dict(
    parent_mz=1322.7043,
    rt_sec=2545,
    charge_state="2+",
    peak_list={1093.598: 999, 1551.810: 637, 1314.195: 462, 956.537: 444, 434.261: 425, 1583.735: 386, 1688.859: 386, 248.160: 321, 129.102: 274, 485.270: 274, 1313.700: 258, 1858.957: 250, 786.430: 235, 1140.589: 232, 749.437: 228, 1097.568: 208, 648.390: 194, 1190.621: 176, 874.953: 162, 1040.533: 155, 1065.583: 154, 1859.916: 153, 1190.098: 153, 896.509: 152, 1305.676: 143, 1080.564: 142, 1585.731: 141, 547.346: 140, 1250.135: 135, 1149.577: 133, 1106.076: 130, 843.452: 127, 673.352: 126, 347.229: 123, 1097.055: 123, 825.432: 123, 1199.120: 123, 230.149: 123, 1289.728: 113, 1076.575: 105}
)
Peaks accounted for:
m/z 129.102: y1-H2O+
m/z 230.149: y2-H2O+
m/z 248.160: y2+
m/z 347.229: y3+
m/z 434.261: y4+
m/z 485.270: b4+
m/z 547.346: y5+
m/z 648.390: y6+
m/z 673.352: b6+
m/z 749.437: y7+
m/z 786.430: b7+
m/z 825.432: b15++
m/z 843.452: b8+
m/z 874.953: b16++
m/z 896.509: y8+
m/z 956.537: b9+
m/z 1040.533: b19-H2O++
m/z 1076.575: b10-NH3+
m/z 1080.564: y20++
m/z 1093.598: b10+
m/z 1097.055: b20-H2O++
m/z 1097.568: b20-NH3++
m/z 1106.076: b20++
m/z 1140.589: b21-H2O++
m/z 1149.577: b21++
m/z 1190.621: b22-NH3++
m/z 1199.120: b22++
m/z 1250.135: y23-NH3++
m/z 1289.728: b12+
m/z 1313.700: p-H2O++
m/z 1314.195: p-NH3++
m/z 1551.810: y14+
m/z 1688.859: y15+
m/z 1858.957: y17+
What it could be:
1. KQLDSTIGIHPVC[Carbamidomethyl]AEVFTTLSVTK [99%]
Mods: carbamidomethylation on C13
Calculated monoisotopic mass: 2643.3942 Da
Backbone bonds with an ion: 15 of 23
Species: Homo sapiens
Order not fixed by the main ion series: K1-D4, S5-T6, P11-V12, C13-E15, T23-K24

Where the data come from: Biological source: Homo sapiens. Sample details: run type: fraction series; strain: HCCLM3; material: cells; health: hepatocellular carcinoma; method: Q Exactive, data-dependent LC-MS/MS. Spectra were acquired by HCD fragmentation.